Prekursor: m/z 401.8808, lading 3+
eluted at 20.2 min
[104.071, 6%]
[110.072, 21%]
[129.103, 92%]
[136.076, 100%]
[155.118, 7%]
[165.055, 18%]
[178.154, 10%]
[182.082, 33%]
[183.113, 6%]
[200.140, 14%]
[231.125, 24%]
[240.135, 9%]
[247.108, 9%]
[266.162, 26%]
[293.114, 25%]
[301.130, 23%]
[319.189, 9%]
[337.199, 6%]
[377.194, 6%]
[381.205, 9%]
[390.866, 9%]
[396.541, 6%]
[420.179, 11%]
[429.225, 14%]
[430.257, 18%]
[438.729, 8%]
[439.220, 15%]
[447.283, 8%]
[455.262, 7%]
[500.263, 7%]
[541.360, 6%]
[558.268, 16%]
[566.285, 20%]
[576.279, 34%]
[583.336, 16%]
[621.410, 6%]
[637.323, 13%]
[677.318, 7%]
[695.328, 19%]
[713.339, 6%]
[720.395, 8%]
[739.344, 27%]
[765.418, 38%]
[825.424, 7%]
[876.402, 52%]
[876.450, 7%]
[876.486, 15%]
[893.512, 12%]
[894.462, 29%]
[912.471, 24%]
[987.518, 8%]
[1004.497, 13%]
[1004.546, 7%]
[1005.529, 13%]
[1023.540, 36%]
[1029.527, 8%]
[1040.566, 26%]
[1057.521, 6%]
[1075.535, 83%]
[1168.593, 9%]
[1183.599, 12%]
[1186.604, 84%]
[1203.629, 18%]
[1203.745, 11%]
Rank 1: KAKHYHKEY
Conf.: almost certain, 99%
Monoisotopic mass: 1202.6196 Da; Bond coverage: 8 of 8; From protein: Large ribosomal subunit protein uL30 (RPL7, P18124); Position in protein: 53-61; Order not shown by the fragments: none
Annotation:
mz,ion
110.072,imm H
136.076,imm Y
182.082,y1
183.113,b2-17
200.140,b2
266.162,int. KH
293.114,y2-18
301.130,int. HY
337.199,int. AKH
429.225,int. KHY
439.220,y3
447.283,b4-18
500.263,int. AKHY
558.268,y4-18
566.285,int. KHYH
576.279,y4
739.344,y5
765.418,b6
876.402,y6
876.486,b7-17
893.512,b7
1004.497,y7
1004.546,b8-18
1005.529,b8-17
1057.521,y8-18
1075.535,y8
1203.629,prec

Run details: The sample under study is from Homo sapiens. Sample conditions: strain: ECN90 beta-cell line; material: pancreatic beta cells; treatment: interferon-alpha; fraction: odd HPLC fractions pool. Prep note: protease digestion skipped. Instrument = Q Exactive HF.